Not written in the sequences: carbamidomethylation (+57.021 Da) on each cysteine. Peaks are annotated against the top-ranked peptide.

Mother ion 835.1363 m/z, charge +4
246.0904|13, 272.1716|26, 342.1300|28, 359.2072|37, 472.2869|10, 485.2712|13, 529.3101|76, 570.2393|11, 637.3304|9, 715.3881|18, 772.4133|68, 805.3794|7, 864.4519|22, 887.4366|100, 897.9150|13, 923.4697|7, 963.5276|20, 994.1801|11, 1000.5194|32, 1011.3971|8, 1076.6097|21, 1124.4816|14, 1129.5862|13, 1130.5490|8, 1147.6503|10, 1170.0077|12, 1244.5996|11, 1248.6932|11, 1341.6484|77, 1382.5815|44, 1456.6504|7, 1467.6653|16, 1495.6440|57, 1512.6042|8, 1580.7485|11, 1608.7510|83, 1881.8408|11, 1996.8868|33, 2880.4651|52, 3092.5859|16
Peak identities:
272.17	y2
342.13	PDE internal
359.21	y3
472.29	y4
485.27	b4
529.31	y5
570.24	PDEID internal
715.39	y6
772.41	y7
887.44	y8
897.92	b15++
1000.52	y9
1244.60	y11
1341.65	y12
1382.58	b12
1456.65	y13
1467.67	y26-H2O++
1580.75	a14
1608.75	b14
1881.84	b16
1996.89	b17
ID: KQEVPHEGAMCDLLWSDPDEIDGWGLSPR
Estimated probability: 99%
Modified residues: only the fixed ones
Chemical formula: C145H217N39O48S2
Monoisotopic mass: 3336.5180 Da
Intensity explained: 69%
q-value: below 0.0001
Species: Sordaria macrospora
Precursor neutral mass: 3336.516 Da
Stretches of unproven order: K1-V4, P5-D12, D19-E20, P28-R29
Looks chimeric with: EYETALVNLGELYR/2 at m/z 835.42, with y5 637.33, y7 864.45, y8 963.53, y9 1076.61, y10 1147.65, y11 1248.69

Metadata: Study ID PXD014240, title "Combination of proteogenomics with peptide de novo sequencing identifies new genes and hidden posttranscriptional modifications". The sample material stems from Sordaria macrospora. Conditions of this sample: strain: R19027 (wild type); genotype: wild type; genome: PRJNA391581; material: mycelium; time: 7 days; medium: BMM liquid medium; method: trypsin digestion, pH 8. The peptides come from proteins digested with trypsin.